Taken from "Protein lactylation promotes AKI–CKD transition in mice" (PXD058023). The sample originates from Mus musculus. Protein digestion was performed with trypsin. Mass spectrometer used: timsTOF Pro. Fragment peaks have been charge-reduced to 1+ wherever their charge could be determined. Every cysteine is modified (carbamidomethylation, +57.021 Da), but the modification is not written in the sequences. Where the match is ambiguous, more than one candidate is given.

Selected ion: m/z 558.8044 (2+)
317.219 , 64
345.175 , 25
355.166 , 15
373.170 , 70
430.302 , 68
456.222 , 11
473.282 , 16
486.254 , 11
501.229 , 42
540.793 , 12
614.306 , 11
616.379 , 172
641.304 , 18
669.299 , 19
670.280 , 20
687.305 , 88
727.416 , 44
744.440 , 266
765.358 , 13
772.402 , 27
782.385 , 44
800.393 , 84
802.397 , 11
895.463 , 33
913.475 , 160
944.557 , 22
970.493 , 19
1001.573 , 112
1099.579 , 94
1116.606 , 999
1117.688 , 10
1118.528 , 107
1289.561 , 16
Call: K(lac)GGADWLGLK
Est. probability: 0.35
Alternatives: none in contention
Annotation:
- y3+ +GLK, 317.219
- y4+ +L, 430.302
- y5+ +W, 616.379
- b5+, 501.229
- b6+ +W, 687.305
- b7+ +L, 800.393
- b9+ +GL, 970.493
- b6-H2O+, 669.299
- b6-NH3+, 670.280
- b7-H2O+, 782.385
- a7+, 772.402
- parent+, 1116.606